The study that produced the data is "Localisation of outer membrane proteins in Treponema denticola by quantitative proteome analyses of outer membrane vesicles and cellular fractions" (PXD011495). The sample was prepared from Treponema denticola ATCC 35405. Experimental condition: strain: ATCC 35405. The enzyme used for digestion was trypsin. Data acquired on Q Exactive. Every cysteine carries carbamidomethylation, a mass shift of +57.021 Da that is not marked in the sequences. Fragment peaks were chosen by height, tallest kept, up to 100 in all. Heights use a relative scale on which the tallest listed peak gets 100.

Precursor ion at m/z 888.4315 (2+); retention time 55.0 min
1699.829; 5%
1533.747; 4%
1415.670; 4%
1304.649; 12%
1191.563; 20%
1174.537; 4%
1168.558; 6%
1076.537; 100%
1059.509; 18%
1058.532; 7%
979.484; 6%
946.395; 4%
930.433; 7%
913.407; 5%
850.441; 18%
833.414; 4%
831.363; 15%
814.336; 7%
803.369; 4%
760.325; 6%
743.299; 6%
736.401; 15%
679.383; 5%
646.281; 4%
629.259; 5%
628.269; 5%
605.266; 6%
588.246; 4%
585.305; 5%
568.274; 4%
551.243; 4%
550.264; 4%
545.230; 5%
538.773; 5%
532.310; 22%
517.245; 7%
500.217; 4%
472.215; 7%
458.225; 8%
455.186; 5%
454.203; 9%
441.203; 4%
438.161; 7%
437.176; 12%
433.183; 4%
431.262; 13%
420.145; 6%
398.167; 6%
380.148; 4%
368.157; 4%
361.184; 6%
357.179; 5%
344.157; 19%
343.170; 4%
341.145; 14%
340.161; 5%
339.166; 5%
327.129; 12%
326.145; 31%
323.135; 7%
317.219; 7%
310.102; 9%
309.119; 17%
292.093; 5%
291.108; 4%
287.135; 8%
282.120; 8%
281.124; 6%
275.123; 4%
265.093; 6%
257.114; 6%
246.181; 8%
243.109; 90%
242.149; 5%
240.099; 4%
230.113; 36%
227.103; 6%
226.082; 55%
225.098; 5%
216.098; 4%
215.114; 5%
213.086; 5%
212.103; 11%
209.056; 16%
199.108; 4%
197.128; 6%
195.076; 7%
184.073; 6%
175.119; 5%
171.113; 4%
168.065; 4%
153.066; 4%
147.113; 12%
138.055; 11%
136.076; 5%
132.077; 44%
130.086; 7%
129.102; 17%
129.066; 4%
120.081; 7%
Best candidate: NQTQLDPENGFTNAVK, 99%
Modifications: none; Monoisotopic mass: 1774.8486 Da; Precursor mass error: -0.1 ppm; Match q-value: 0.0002; Source protein: Transposase (putative) YhgA-like domain-containing protein (TDE_1938, Q73LC7); Protein's organism: Treponema denticola; Measured neutral mass: 1774.848 Da; Residues whose order the peaks leave open: N1-Q2
Ions assigned: 1076.54 -> y10+, 243.11 -> b2+, 226.08 -> b2-NH3+, 230.11 -> int. QT, 326.15 -> b3-H2O+, 532.31 -> y5+, 1191.56 -> y11+, 344.16 -> b3+, 850.44 -> y8+, 1059.51 -> y10-NH3+, 129.10 -> y1-H2O+, 736.40 -> y7+, 341.15 -> int. PEN, 431.26 -> y4+, 147.11 -> y1+, 327.13 -> b3-NH3+, 1304.65 -> y12+, 212.10 -> int. QT-H2O, 454.20 -> b4-H2O+, 287.14 -> int. TNA, 246.18 -> y2+, 458.23 -> int. TQLD, 120.08 -> F immonium, 130.09 -> y1-NH3+, 317.22 -> y3+, 323.14 -> int. PEN-H2O, 1058.53 -> y10-H2O+, 472.22 -> b4+, 979.48 -> y9+, 227.10 -> int. PE, 398.17 -> int. PENG, 679.38 -> y6+, 225.10 -> b2-H2O+, 242.15 -> int. QL, 538.77 -> y10++, 215.11 -> a2+, 213.09 -> int. DP, 455.19 -> b4-NH3+, 585.31 -> b5+, 357.18 -> int. QLD, 568.27 -> b5-NH3+, 646.28 -> int. PENGFT, 1533.75 -> y14+, 1415.67 -> y13-NH3+, 171.11 -> int. AV, 1174.54 -> y11-NH3+, 833.41 -> y8-NH3+, 216.10 -> int. TN, 199.11 -> int. PE-CO